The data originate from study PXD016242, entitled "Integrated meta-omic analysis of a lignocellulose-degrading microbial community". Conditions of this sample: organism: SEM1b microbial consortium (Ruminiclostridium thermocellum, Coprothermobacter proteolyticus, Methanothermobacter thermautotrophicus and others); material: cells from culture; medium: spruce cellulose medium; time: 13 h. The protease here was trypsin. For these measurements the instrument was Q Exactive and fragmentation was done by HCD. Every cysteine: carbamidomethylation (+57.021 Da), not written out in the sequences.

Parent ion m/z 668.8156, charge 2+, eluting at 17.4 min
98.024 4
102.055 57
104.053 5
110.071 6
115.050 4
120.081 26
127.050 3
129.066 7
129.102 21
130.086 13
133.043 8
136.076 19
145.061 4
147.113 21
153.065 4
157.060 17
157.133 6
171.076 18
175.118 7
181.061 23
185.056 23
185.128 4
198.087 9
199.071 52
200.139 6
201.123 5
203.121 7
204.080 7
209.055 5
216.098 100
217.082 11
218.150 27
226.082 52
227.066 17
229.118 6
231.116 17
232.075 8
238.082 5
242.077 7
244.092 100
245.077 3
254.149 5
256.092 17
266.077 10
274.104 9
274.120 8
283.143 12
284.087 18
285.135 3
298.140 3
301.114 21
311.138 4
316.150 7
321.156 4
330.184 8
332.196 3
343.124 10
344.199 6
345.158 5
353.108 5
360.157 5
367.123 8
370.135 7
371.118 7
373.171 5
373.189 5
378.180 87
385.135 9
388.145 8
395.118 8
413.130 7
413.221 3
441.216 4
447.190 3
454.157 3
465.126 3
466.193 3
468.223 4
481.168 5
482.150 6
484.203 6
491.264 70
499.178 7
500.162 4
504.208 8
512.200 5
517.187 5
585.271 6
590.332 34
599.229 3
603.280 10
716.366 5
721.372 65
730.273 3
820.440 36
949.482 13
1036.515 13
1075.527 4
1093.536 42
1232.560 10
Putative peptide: NEGSEVMVICAK - very high, 99%
Modifications: only the fixed ones | Elemental formula: C54H93N15O20S2 | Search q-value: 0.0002 | Order not shown by the fragments: N1-E2
Interpreted peaks:
102.055: imm E
104.053: imm M
127.050: int GS-H2O
129.102: y1-H2O
130.086: y1-NH3
133.043: imm C(cam)
145.061: int GS
147.113: y1
199.071: int SE-H2O
200.139: y2-H2O
201.123: y2-NH3
203.121: int VM-CO
204.080: int CA-CO
216.098: a2
217.082: int SE
218.150: y2
226.082: b2-H2O
227.066: b2-NH3
229.118: int EV
231.116: int VM
232.075: int CA
244.092: b2
256.092: int EGS-H2O
274.104: int EGS
274.120: int IC
284.087: b3-NH3
298.140: int SEV-H2O
301.114: b3
316.150: int SEV
330.184: int VMV
344.199: int MVI
345.158: int ICA
360.157: int EVM
370.135: b4-H2O
371.118: b4-NH3
373.171: int GSEV
373.189: int VIC
378.180: y3
388.145: b4
447.190: int SEVM
491.264: y4
499.178: b5-H2O
500.162: b5-NH3
517.187: b5
590.332: y5
599.229: b6-NH3
603.280: y11-NH3++
721.372: y6
730.273: b7-NH3
820.440: y7
949.482: y8
1036.515: y9
1075.527: y10-H2O
1093.536: y10